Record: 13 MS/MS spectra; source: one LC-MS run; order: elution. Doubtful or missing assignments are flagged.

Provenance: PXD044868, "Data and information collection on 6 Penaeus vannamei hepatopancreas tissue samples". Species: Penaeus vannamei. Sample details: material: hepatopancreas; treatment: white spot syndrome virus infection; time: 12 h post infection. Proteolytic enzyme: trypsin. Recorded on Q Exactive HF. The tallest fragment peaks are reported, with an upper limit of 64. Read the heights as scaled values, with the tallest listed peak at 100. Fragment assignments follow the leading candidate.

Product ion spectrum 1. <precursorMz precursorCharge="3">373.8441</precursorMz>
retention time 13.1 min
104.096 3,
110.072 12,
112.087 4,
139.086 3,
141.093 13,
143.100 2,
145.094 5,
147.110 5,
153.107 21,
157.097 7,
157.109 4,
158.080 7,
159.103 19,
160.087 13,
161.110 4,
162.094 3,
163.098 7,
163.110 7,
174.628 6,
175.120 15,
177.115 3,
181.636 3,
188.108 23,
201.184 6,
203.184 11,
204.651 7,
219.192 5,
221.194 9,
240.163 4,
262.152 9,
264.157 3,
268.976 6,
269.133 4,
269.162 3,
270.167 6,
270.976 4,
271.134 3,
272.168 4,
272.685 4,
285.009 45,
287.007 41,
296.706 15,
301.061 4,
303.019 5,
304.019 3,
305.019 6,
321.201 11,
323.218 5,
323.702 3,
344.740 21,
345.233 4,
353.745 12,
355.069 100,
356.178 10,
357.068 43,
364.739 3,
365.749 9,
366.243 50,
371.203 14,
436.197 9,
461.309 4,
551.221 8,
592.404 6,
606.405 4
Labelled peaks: 112.087 = immonium R-NH3, 157.109 = y1-H2O, 175.120 = y1, 371.203 = b3, 436.197 = y3, 551.221 = y4
Proposed peptide: VRDPTDC(cam)TR
Assignment confidence: 0.45

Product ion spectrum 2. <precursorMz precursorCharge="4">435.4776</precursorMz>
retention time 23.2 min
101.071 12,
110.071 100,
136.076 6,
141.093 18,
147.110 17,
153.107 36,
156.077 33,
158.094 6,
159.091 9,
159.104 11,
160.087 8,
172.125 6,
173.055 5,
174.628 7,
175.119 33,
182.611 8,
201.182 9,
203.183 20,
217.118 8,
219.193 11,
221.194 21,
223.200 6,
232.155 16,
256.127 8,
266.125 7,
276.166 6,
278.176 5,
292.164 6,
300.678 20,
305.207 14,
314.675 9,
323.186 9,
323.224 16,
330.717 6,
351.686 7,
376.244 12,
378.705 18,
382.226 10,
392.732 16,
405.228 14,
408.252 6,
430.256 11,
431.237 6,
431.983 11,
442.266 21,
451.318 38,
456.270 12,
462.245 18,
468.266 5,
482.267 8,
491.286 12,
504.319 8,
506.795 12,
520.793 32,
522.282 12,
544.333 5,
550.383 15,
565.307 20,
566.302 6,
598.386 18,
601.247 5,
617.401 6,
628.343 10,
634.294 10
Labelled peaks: 101.071 = immonium Q, 110.071 = immonium H, 158.094 = y1-NH3, 159.091 = immonium W, 175.119 = y1, 276.166 = y2, 376.244 = b1, 405.228 = b5 2+, 462.245 = y3, 482.267 = b7 2+, 544.333 = b3, 634.294 = y5
Proposed peptide: (itraq8)-APAHQPGAAGDWTR
Assignment confidence: 0.99
Modified residues: an iTRAQ 8-plex tag on the N-terminus
Calculated monoisotopic mass: 1737.8854 Da
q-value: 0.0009

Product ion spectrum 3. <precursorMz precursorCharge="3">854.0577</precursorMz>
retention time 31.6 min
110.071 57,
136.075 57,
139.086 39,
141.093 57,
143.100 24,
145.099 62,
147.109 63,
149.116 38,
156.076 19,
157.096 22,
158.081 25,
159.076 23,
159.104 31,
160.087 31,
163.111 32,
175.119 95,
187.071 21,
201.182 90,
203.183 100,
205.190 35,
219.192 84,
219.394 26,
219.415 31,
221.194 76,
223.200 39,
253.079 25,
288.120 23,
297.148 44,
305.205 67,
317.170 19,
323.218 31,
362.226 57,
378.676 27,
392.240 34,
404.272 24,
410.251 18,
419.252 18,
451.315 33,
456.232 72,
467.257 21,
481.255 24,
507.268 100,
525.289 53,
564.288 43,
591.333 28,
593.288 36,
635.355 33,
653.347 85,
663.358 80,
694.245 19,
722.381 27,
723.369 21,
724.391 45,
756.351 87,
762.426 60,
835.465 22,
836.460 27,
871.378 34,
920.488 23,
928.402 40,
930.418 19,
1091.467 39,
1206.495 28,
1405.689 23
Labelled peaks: 110.071 = immonium H, 136.075 = immonium Y, 175.119 = y1, 288.120 = int. TGE, 297.148 = y5 2+, 378.676 = y6 2+, 392.240 = b1, 456.232 = y4, 507.268 = b2, 564.288 = b3, 593.288 = y5, 663.358 = b4, 756.351 = y6, 762.426 = b5, 871.378 = y7, 920.488 = b7, 928.402 = y8, 1091.467 = y9, 1206.495 = y10
Proposed peptide: (itraq8)-SN(deam)GVVTGEGTFDYGN(deam)YHGSHR
Assignment confidence: 0.99
Modified residues: an iTRAQ 8-plex tag on the N-terminus, deamidation on N2 and deamidation on N15
Calculated monoisotopic mass: 2559.1569 Da
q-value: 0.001

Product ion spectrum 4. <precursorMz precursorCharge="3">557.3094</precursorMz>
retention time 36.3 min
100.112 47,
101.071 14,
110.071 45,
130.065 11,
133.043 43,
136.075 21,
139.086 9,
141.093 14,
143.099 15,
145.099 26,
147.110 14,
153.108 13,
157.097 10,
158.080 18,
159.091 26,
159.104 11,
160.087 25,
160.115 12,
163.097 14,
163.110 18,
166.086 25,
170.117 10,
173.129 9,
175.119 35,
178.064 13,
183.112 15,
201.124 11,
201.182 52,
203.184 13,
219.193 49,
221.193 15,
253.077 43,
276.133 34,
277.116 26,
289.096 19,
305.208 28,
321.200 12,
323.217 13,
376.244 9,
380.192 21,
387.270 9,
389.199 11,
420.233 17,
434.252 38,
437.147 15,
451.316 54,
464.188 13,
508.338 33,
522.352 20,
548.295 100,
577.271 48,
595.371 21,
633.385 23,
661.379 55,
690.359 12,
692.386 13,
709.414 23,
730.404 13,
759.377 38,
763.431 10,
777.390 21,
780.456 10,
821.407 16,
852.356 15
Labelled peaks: 110.071 = immonium H, 380.192 = b8-H2O 2+, 389.199 = b8 2+, 451.316 = y1, 464.188 = b5, 508.338 = y2, 577.271 = b6, 595.371 = y3, 690.359 = b7, 692.386 = y4-NH3, 709.414 = y4, 759.377 = b8-H2O, 763.431 = y5-NH3, 777.390 = b8, 780.456 = y5
Proposed peptide: HDGPGLLSLANSGK(itraq8)
Assignment confidence: 0.99
Modified residues: an iTRAQ 8-plex tag on K14
Calculated monoisotopic mass: 1668.9102 Da
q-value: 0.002

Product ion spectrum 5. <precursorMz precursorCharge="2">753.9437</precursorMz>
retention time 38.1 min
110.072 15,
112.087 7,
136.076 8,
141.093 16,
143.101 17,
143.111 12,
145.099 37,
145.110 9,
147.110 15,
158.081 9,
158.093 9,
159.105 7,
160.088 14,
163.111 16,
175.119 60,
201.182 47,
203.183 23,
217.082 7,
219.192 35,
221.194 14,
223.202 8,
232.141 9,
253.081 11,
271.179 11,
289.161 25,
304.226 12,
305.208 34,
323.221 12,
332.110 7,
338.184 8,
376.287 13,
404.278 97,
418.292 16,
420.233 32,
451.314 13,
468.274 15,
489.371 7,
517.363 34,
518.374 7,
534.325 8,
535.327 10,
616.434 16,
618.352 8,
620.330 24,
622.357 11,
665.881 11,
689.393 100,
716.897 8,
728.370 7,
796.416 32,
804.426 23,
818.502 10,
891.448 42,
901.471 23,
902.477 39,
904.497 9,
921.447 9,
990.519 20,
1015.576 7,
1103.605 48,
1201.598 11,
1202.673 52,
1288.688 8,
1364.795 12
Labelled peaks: 112.087 = immonium R-NH3, 158.093 = y1-NH3, 175.119 = y1, 271.179 = y2-NH3, 376.287 = a1, 404.278 = b1, 489.371 = a2, 517.363 = b2, 616.434 = b3, 618.352 = y6, 689.393 = y7, 804.426 = y8, 818.502 = b5, 891.448 = y9, 990.519 = y10, 1103.605 = y11, 1202.673 = b10-NH3
Proposed peptide: (itraq8)-VLVSN(deam)AATSALR
Assignment confidence: 0.99
Modified residues: an iTRAQ 8-plex tag on the N-terminus and deamidation on N5
Calculated monoisotopic mass: 1505.8720 Da
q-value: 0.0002

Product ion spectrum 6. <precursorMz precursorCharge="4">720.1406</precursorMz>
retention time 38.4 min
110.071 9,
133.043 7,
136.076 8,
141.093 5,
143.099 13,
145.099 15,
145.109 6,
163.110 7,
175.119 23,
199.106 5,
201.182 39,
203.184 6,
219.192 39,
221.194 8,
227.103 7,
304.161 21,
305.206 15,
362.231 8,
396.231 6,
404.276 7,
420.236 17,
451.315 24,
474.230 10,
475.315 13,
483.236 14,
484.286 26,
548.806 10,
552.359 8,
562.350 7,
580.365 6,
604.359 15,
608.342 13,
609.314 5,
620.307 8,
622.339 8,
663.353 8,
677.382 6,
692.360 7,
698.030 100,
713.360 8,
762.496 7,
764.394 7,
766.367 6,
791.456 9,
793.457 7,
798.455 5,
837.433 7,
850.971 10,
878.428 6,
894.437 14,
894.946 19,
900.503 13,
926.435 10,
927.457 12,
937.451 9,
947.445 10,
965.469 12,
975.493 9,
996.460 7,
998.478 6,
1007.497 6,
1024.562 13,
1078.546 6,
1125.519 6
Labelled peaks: 133.043 = immonium C(cam), 362.231 = b1, 451.315 = y1, 475.315 = b2, 562.350 = y2-H2O, 580.365 = y2, 604.359 = b3, 764.394 = b4, 793.457 = y8 2+, 798.455 = y4, 850.971 = y9 2+, 878.428 = b5, 900.503 = y10 2+, 947.445 = b6-H2O, 965.469 = b6, 1024.562 = y6, 1078.546 = b7
Proposed peptide: (itraq8)-GIEC(cam)NSLVDEK(itraq8)PEFAEK(itraq8)
Assignment confidence: 0.99
Modified residues: an iTRAQ 8-plex tag on the N-terminus, carbamidomethylation on C4, an iTRAQ 8-plex tag on K11 and an iTRAQ 8-plex tag on K17
Calculated monoisotopic mass: 2876.5358 Da
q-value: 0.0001

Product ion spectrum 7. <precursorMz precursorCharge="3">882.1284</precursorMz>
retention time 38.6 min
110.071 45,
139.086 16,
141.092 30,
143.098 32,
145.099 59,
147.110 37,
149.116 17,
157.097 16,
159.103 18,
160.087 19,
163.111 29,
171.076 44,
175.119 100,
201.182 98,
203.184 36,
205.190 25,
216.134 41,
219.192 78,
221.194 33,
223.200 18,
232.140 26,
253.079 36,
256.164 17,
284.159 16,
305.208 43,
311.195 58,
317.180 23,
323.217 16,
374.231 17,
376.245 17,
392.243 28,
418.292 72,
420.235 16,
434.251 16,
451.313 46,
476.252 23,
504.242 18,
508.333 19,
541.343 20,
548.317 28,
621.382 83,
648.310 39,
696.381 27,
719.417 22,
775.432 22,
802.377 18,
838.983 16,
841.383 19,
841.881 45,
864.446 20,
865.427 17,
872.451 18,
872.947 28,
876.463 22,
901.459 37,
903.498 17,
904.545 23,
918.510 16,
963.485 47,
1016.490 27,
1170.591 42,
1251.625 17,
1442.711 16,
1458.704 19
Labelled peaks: 110.071 = immonium H, 175.119 = y1, 392.243 = b1, 719.417 = b4, 872.451 = b14 2+, 872.947 = b14 2+ M+1, 876.463 = precursor-NH3 3+, 901.459 = y7, 963.485 = y17 2+, 1016.490 = y8, 1442.711 = y12
Proposed peptide: (itraq8)-SIVDGGNVRPTLDDLHNNTFR
Assignment confidence: 0.85
Modified residues: an iTRAQ 8-plex tag on the N-terminus
Calculated monoisotopic mass: 2643.3672 Da
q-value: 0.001

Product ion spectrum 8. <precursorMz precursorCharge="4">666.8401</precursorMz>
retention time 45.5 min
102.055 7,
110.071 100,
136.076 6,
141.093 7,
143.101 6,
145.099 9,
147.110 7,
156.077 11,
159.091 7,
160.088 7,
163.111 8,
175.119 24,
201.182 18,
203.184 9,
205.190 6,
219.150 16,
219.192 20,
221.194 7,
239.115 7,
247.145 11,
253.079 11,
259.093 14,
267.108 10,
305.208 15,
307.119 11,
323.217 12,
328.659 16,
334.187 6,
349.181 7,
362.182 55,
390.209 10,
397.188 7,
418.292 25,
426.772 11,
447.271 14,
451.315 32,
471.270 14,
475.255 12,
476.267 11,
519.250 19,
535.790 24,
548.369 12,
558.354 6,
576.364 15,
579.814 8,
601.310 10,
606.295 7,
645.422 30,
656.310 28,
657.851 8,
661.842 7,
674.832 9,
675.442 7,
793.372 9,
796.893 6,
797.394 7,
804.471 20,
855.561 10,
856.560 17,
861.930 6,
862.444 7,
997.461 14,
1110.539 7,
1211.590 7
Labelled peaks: 102.055 = immonium E, 110.071 = immonium H, 175.119 = y1, 239.115 = int. HT, 267.108 = int. EH, 328.659 = y5 2+, 390.209 = y3, 397.188 = y6 2+, 418.292 = b1, 471.270 = b6 2+, 519.250 = y4, 535.790 = b7 2+, 548.369 = a3, 558.354 = b3-H2O, 576.364 = b3, 601.310 = b8 2+, 606.295 = y10 2+, 656.310 = y5, 657.851 = b9 2+, 661.842 = precursor-H2O 4+, 674.832 = y11 2+, 675.442 = b4, 793.372 = y6, 796.893 = y13 2+, 797.394 = y13 2+ M+1, 804.471 = b5, 997.461 = y8, 1110.539 = y9, 1211.590 = y10
Proposed peptide: (itraq8)-IGTVEHEMLHTLGFHHEQSR as its M+2 isotope
Assignment confidence: 0.99
Modified residues: an iTRAQ 8-plex tag on the N-terminus
Calculated monoisotopic mass: 2661.3389 Da
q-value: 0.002

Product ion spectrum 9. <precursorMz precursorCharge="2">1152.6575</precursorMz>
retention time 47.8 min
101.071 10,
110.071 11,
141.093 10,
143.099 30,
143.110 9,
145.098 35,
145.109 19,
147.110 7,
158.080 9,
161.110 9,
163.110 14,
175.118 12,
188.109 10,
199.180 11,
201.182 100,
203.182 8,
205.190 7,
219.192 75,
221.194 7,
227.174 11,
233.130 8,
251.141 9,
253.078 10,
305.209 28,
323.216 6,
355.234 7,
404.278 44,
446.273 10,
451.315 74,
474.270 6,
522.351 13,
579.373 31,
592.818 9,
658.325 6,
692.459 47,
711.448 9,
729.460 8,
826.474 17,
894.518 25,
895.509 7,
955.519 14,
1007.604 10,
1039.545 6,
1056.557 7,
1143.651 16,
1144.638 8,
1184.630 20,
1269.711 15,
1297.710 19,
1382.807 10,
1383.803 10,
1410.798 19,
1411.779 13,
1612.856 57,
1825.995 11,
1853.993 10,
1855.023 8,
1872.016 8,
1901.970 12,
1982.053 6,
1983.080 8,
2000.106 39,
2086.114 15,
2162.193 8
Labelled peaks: 101.071 = immonium Q, 199.180 = a2, 227.174 = b2, 305.209 = tag ion, 355.234 = b3, 451.315 = y1, 522.351 = y2, 579.373 = y3, 592.818 = b10 2+, 692.459 = y4, 711.448 = b6, 826.474 = b7, 894.518 = y6, 955.519 = b8, 1007.604 = y7, 1039.545 = b9-NH3, 1056.557 = b9, 1143.651 = precursor-H2O 2+, 1184.630 = b10, 1269.711 = a11, 1297.710 = b11, 1382.807 = a12, 1383.803 = a12 M+1, 1410.798 = b12, 1612.856 = b14, 1825.995 = a17, 1853.993 = b17
Proposed peptide: ILQSIRDETQIISDLGAK(itraq8)
Assignment confidence: 0.99
Modified residues: an iTRAQ 8-plex tag on K18
Calculated monoisotopic mass: 2303.3003 Da
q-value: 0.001

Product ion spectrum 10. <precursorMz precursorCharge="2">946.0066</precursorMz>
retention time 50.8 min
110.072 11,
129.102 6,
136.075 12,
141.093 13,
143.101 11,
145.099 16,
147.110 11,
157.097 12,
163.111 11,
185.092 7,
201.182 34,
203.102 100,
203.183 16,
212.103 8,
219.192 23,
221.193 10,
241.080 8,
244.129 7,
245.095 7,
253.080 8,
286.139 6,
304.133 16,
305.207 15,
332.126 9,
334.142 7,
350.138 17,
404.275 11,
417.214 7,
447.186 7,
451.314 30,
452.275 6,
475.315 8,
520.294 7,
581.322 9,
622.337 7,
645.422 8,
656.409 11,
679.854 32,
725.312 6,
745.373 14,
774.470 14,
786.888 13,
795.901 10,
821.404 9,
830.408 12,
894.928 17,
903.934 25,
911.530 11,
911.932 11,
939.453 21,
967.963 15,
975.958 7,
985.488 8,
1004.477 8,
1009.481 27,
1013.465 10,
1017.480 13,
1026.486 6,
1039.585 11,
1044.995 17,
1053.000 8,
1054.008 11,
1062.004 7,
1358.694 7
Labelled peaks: 451.314 = y1, 452.275 = b1, 581.322 = b2, 1013.465 = b5
Proposed peptide: (itraq8)-FEMWDIANQK(itraq8) as its M+1 isotope
Assignment confidence: 0.45

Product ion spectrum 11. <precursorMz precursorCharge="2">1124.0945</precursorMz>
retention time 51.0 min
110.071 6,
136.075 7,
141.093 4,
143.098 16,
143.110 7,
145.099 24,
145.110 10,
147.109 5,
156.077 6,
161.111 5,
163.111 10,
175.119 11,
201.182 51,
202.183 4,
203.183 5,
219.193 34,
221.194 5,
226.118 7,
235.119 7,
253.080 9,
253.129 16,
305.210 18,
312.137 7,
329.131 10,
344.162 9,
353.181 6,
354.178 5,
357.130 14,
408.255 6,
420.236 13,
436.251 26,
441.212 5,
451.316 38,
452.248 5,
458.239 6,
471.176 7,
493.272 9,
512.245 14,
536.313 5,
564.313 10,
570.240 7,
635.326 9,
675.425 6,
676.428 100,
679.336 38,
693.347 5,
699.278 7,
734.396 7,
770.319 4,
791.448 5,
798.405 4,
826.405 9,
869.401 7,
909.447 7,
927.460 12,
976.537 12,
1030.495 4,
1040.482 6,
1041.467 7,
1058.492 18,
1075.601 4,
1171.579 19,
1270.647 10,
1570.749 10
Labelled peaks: 226.118 = int. PQ, 305.210 = tag ion, 408.255 = a1, 436.251 = b1, 451.316 = y1, 493.272 = b2, 536.313 = a3, 564.313 = b3, 676.428 = y3, 679.336 = b4, 791.448 = y4, 798.405 = a5, 826.405 = b5, 909.447 = b6-H2O, 927.460 = b6, 976.537 = y7, 1030.495 = a7, 1040.482 = b7-H2O, 1058.492 = b7, 1075.601 = y8, 1171.579 = b8, 1270.647 = b9, 1570.749 = b13
Proposed peptide: (itraq8)-MGADFTMLVGGADPQK(itraq8) as its M+1 isotope
Assignment confidence: 0.99
Modified residues: an iTRAQ 8-plex tag on the N-terminus and an iTRAQ 8-plex tag on K16
Calculated monoisotopic mass: 2245.1696 Da
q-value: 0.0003

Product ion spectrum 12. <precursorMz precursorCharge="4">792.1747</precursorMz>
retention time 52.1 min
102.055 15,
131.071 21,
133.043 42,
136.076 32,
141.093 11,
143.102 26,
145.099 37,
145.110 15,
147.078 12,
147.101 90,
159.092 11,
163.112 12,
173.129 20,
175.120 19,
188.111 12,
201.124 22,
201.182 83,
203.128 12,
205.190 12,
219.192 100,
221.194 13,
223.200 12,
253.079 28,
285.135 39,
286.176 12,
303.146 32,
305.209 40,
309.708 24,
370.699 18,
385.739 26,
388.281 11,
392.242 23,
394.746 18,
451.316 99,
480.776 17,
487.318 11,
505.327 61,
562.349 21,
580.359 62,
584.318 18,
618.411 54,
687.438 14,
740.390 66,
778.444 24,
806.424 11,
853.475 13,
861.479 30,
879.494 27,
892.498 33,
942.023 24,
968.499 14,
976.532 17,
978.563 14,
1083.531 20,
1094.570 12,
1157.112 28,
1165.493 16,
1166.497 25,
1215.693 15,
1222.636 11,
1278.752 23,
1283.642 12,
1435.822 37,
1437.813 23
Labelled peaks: 102.055 = immonium E, 133.043 = immonium C(cam), 370.699 = y3 2+, 392.242 = b1, 451.316 = y1, 487.318 = b2-H2O, 505.327 = b2, 562.349 = y2-H2O, 580.359 = y2, 618.411 = b3, 740.390 = y3, 778.444 = b4, 806.424 = int. EDEK(itraq8), 853.475 = y4, 861.479 = b5-H2O, 879.494 = b5, 892.498 = b10 2+, 942.023 = b11 2+, 968.499 = y5, 976.532 = b12-H2O 2+, 978.563 = b6, 1083.531 = y6, 1094.570 = y13 2+, 1157.112 = b15 2+, 1222.636 = b8, 1283.642 = y8
Proposed peptide: (itraq8)-SILC(cam)TVEDEK(itraq8)VSIDDLC(cam)EK(itraq8)
Assignment confidence: 0.99
Modified residues: an iTRAQ 8-plex tag on the N-terminus, carbamidomethylation on C4, an iTRAQ 8-plex tag on K10, carbamidomethylation on C17 and an iTRAQ 8-plex tag on K19
Calculated monoisotopic mass: 3164.6713 Da
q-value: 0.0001

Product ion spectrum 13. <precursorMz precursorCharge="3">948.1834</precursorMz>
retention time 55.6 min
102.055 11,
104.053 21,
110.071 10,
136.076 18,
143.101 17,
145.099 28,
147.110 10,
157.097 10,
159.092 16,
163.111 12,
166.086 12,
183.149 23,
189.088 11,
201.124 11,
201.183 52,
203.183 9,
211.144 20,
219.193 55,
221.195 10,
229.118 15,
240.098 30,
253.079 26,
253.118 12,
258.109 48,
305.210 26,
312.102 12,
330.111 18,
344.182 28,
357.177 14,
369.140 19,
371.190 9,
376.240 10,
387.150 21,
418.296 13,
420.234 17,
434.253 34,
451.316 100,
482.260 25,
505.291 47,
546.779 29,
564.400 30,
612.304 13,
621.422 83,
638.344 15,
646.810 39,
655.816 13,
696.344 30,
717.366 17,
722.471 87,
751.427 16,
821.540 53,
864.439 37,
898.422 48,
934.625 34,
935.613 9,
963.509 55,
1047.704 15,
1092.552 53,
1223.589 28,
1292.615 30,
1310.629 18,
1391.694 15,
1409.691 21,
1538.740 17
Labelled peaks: 102.055 = immonium E, 104.053 = immonium M, 201.124 = int. VT, 229.118 = int. VE, 240.098 = int. EQ-H2O, 258.109 = int. EQ, 305.210 = tag ion, 357.177 = int. VEQ, 369.140 = int. EQE-H2O, 371.190 = int. QEI, 387.150 = int. EQE, 434.253 = b1, 451.316 = y1, 505.291 = b2, 564.400 = y2, 621.422 = y3, 717.366 = b4, 722.471 = y4, 821.540 = y5, 864.439 = b5, 934.625 = y6, 963.509 = b6, 1047.704 = y7, 1092.552 = b7, 1223.589 = b8, 1292.615 = b9-H2O, 1310.629 = b9, 1391.694 = b10-H2O, 1409.691 = b10, 1538.740 = b11
Proposed peptide: (itraq8)-EAPDFVEMSVEQEILVTGIK(itraq8)
Assignment confidence: 0.99
Modified residues: an iTRAQ 8-plex tag on the N-terminus and an iTRAQ 8-plex tag on K20
Calculated monoisotopic mass: 2841.5295 Da
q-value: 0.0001